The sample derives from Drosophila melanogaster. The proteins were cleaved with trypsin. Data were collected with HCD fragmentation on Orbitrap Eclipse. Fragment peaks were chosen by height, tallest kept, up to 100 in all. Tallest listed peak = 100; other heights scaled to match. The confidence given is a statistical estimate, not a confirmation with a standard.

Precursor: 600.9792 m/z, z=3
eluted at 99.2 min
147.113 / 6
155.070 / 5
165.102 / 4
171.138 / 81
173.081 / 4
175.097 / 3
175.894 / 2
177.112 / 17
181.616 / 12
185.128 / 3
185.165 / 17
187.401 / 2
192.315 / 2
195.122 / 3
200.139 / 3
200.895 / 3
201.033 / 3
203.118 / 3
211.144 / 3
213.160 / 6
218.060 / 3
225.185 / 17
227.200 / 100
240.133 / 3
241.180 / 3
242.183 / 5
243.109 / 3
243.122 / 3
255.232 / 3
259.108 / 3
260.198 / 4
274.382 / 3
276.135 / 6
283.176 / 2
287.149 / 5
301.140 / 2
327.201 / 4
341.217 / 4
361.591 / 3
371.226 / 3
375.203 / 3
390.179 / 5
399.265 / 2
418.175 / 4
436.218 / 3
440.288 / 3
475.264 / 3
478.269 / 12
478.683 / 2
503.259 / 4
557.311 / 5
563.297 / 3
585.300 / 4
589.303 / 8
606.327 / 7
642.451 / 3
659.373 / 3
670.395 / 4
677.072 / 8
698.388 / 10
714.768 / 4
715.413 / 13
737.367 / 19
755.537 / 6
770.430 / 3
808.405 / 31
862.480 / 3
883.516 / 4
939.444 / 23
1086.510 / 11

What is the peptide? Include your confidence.
LVFQNIFMAMQSMIK (prob. 0.99)

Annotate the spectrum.
y1 147.113 | a2 185.165 | b2 213.160 | y2 260.198 | internal-VFQ 375.203 | internal-FQN 390.179 | internal-AMQS 418.175 | y4 478.269 | internal-FQNI 503.259 | b5-NH3 585.300 | y5-NH3 589.303 | y5 606.327 | b6-NH3 698.388 | b6 715.413 | y6 737.367 | y7 808.405 | b7 862.480 | y8 939.444 | y9 1086.510